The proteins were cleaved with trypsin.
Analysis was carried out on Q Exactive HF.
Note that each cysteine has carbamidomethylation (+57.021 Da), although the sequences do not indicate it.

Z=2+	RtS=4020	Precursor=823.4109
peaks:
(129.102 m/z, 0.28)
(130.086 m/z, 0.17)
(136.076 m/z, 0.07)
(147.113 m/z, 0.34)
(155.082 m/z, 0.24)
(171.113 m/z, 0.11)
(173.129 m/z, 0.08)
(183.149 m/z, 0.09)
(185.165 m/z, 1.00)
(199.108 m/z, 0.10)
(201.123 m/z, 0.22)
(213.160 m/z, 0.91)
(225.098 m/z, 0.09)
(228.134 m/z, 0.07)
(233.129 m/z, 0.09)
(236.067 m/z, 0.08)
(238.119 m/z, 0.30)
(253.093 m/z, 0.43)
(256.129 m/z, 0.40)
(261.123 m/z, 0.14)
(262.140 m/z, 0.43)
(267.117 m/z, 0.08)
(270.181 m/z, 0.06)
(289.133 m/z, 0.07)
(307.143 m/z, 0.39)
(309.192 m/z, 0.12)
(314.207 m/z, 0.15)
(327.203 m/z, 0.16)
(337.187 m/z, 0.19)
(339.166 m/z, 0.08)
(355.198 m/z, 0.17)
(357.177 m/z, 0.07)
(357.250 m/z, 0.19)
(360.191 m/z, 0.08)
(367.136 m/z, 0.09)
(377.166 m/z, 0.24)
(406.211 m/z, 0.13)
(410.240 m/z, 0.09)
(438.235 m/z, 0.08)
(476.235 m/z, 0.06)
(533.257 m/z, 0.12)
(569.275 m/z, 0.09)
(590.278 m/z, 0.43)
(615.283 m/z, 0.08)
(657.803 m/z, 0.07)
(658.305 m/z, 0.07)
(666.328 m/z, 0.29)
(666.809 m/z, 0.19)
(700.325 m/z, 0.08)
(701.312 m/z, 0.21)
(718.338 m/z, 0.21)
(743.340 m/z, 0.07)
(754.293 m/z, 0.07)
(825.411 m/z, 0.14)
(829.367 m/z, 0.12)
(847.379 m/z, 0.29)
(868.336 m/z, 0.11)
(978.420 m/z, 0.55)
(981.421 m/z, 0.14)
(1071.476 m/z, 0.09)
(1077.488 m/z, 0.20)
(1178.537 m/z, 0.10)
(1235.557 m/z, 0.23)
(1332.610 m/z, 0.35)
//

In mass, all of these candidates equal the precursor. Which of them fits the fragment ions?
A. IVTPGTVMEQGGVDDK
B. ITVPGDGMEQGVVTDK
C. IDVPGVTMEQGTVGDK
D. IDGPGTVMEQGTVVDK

Answer: A

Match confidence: very high, 99%
Matched peaks:
y1-H2O	129.102
y1-NH3	130.086
y1	147.113
internal PG	155.082
internal TP-CO	171.113
internal VT-CO	173.129
a2	185.165
internal TP	199.108
internal VT	201.123
b2	213.160
internal TPG-H2O	238.119
internal TPG	256.129
y2	262.140
b3	314.207
internal VTPG	355.198
internal TPGT	357.177
y3	377.166
y4	476.235
y5	533.257
y6	590.278
internal PGTVME	615.283
y13-H2O(2+)	657.803
y13-H2O(2+) M+1	658.305
y13(2+)	666.809
y7-H2O	700.325
y7-NH3	701.312
y7	718.338
y8-H2O	829.367
y8	847.379
y9	978.420
y10	1077.488
y11	1178.537
y12	1235.557
y13	1332.610